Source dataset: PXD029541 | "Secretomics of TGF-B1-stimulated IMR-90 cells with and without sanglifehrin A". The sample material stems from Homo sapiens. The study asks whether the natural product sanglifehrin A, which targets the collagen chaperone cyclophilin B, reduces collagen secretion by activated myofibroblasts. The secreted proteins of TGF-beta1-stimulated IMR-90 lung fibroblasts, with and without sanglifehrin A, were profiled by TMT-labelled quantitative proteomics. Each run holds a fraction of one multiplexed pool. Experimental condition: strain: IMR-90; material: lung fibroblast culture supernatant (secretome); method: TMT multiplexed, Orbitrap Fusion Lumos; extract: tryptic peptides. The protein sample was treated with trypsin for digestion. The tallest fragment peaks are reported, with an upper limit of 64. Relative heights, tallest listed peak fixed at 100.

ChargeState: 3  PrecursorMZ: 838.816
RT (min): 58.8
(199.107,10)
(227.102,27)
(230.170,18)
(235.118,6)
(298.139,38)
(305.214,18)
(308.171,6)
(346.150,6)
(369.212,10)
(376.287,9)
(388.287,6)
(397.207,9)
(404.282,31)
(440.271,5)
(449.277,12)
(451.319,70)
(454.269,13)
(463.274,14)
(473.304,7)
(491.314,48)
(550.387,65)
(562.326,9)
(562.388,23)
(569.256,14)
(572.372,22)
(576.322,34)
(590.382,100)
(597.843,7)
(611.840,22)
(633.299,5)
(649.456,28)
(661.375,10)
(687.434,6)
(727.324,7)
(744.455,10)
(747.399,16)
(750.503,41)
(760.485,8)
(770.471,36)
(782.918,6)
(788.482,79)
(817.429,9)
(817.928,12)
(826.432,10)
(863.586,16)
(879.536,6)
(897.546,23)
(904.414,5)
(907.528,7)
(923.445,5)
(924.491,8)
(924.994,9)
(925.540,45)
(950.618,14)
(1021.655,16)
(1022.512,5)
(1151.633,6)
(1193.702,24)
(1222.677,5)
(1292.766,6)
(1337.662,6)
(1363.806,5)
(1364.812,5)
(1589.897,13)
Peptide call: (+304.21)-VSVPTHPEAVGDASLTVVK(+304.21) 99%
Modified residues: a TMTpro tag on the N-terminus and a TMTpro tag on K19 | Elemental formula: C100[13C]14H190N24[15N]4O34 | Theoretical neutral mass: 2513.4350 Da | Matched intensity: 90% | Backbone bonds with an ion: 16 of 18 | Neutral mass: 2513.426 Da | Order taken from the database: P7-E8, G11-D12
Assigned peaks: 451.319 (y1), 550.387 (y2), 649.456 (y3), 750.503 (y4), 863.586 (y5), 950.618 (y6), 1021.655 (y7), 1193.702 (y9), 1292.766 (y10), 1363.806 (y11), 1589.897 (y13), 404.282 (b1), 491.314 (b2), 590.382 (b3), 687.434 (b4), 788.482 (b5), 925.540 (b6), 463.274 (b6++), 1151.633 (b8), 576.322 (b8++), 1222.677 (b9), 611.840 (b9++), 661.375 (b10++), 747.399 (b12++), 782.918 (b13++), 826.432 (b14++), 473.304 (b2-H2O), 572.372 (b3-H2O), 770.471 (b5-H2O), 907.528 (b6-H2O), 454.269 (b6-H2O++), 817.429 (b14-H2O++), 924.491 (b16-H2O++), 376.287 (a1), 562.388 (a3), 760.485 (a5), 897.546 (a6), 199.107 (internal-PT), 227.102 (internal-PE), 235.118 (internal-HP), 298.139 (internal-PEA), 397.207 (internal-PEAV), 569.256 (internal-PEAVGD), 633.299 (internal-PTHPEA), 305.214 (intact tag), 817.928 (b14-H2O++ iso1), 924.994 (b16-H2O++ iso1), 1364.812 (y11 iso1)